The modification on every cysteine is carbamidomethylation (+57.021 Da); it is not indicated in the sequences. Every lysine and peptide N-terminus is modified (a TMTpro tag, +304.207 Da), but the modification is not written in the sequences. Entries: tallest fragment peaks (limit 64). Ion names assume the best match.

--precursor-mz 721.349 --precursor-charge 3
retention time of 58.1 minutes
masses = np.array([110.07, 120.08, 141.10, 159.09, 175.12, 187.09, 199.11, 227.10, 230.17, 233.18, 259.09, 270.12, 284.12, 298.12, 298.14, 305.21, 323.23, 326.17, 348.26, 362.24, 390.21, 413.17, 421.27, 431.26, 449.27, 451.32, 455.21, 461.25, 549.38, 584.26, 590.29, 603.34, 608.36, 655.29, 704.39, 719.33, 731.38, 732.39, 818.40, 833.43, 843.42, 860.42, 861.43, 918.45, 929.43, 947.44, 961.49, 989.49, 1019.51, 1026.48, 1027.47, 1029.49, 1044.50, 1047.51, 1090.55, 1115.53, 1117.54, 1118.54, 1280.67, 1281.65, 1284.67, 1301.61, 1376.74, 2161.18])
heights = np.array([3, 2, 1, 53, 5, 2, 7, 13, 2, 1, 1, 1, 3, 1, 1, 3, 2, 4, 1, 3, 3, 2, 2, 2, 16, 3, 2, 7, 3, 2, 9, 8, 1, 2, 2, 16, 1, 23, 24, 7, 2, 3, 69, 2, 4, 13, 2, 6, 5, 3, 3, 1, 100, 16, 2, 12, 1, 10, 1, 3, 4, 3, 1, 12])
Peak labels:
1044.50	y9
861.43	b6
159.09	immonium W
818.40	y7
732.39	b5
449.27	b2
719.33	y6
1047.51	b7
947.44	y8
227.10	PE internal
1115.53	y10
1118.54	b8
590.29	y5
603.34	b4
199.11	PE-CO internal
833.43	a6
461.25	y4
1019.51	a7
175.12	y1
929.43	y8-H2O
326.17	PEV internal
1026.48	y9-H2O
390.21	y3
1301.61	y11
362.24	b1
284.12	PGE internal
1027.47	y9-NH3
305.21	tag ion
704.39	a5
431.26	b2-H2O
413.17	PGEE internal
455.21	PEVE internal
1090.55	a8
584.26	PEVEE internal
843.42	b6-H2O
655.29	PEVEEA internal
421.27	a2
259.09	EE internal
1029.49	b7-H2O
298.14	APE internal
Top candidate: GSPGEEWAPEVEEASQR [almost certain, 99%]
Modifications: only the fixed ones
Elemental formula: C86[13C]7H141N23[15N]2O34
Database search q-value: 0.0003
Order not fixed by the main ion series: P3-G4, S15-Q16

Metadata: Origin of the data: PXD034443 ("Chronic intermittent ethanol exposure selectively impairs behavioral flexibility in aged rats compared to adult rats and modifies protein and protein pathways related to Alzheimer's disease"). The biological source of the sample is Rattus norvegicus. The sample: material: hippocampus; time: aged (70 weeks old at start); tmt mix: ethanol gavage and water gavage rats; fraction: 2. Enzyme: trypsin. Tandem mass spectra were obtained on Q Exactive HF.